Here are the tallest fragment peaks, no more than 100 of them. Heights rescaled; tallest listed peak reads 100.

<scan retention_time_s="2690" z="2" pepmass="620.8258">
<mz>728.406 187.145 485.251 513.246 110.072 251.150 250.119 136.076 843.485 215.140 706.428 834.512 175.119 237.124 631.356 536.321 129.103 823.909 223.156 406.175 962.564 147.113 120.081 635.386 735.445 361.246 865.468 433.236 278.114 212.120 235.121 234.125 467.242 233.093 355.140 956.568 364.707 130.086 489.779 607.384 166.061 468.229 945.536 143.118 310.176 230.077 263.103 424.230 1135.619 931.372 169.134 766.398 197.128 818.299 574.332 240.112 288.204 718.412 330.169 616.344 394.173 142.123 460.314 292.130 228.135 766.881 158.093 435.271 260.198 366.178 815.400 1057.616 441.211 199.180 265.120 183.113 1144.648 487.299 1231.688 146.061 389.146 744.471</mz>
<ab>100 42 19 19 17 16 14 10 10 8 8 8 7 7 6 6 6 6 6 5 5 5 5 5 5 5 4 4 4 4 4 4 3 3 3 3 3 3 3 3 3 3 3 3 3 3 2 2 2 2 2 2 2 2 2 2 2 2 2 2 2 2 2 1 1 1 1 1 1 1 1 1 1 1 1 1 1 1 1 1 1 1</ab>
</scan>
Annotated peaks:
ion	m/z
y1	175.119
y2	288.204
y4	487.299
y5	574.332
y6	631.356
y7	728.406
y7(2+)	364.707
y8	865.468
y8(2+)	433.236
y9(2+)	489.779
b2	263.103
b4	513.246
y1-17	158.093
y8-18(2+)	424.230
a4	485.251
DLH internal	366.178
PGSAQ internal	441.211
immonium H	110.072
immonium F	120.081
Call: FDLHPGSAQLR [confident, 99%]
Modifications: none; Calculated monoisotopic mass: 1239.6360 Da; Share of listed intensity explained: 43%; Protein: Hemoglobin subunit zeta (HBZ, P02008); Protein positions: 47-57; Precursor neutral mass: 1239.637 Da; Residues whose order the peaks leave open: F1-D2, A8-Q9

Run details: The sample was obtained from Homo sapiens. The experiment used HCD for fragmentation.